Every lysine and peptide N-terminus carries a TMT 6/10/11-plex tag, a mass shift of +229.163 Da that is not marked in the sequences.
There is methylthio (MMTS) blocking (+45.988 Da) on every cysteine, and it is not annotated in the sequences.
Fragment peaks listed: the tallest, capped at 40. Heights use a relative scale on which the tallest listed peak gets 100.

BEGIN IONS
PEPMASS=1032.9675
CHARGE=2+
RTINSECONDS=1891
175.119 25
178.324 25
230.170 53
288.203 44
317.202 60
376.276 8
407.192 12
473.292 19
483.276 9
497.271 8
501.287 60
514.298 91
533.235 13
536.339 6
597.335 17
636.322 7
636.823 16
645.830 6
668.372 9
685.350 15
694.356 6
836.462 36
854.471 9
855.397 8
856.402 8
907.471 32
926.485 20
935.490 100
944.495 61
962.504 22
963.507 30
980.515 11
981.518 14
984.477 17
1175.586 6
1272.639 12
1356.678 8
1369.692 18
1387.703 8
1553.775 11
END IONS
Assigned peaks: 175.12: y1 +R, 288.20: y2 +I, 514.30: y4 +PE, 317.20: b1 +S, 501.29: b3 +PS, 907.47: b7, 497.27: y4-17, 597.34: y5-98, 668.37: y6-98, 836.46: y8-98, 483.28: b3-18, 1272.64: b12-98, 473.29: a3, 407.19: internal PPPD, 230.17: whole tag
Best candidate: SPSPPPDGS[Phospho]PAAT[Phospho]PEIR
Assignment confidence: near certain, 99%
Theoretical neutral mass: 2063.9169 Da; Precursor error: +1.7 ppm; Protein: Myc box-dependent-interacting protein 1 (Bin1, O08539); Location: 296-312; Protein's organism: Mus musculus

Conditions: Biological source: Mus musculus. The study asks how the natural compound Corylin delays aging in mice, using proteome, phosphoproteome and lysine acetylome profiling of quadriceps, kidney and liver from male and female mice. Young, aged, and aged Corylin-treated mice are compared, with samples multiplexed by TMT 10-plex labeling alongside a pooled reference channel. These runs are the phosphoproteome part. Tissue proteins extracted, trypsin digested, TMT 10-plex labeled and pooled; acetyl-lysine immunoaffinity enrichment, then TiO2 phosphopeptide enrichment of flow-through; 2D nanoLC-MS/MS on Dionex UltiMate 3000 with Orbitrap Fusion Lumos, MS2 quantification. Sample details: strain: C57BL/6J; material: quadriceps muscle; extract: TiO2 phosphopeptide enrichment (acetyl-lysine flow-through); sex: male; mixed groups: young, aged, aged + Corylin, pooled reference. Proteins were cut into peptides with trypsin. The mass spectrometer was Orbitrap Fusion Lumos.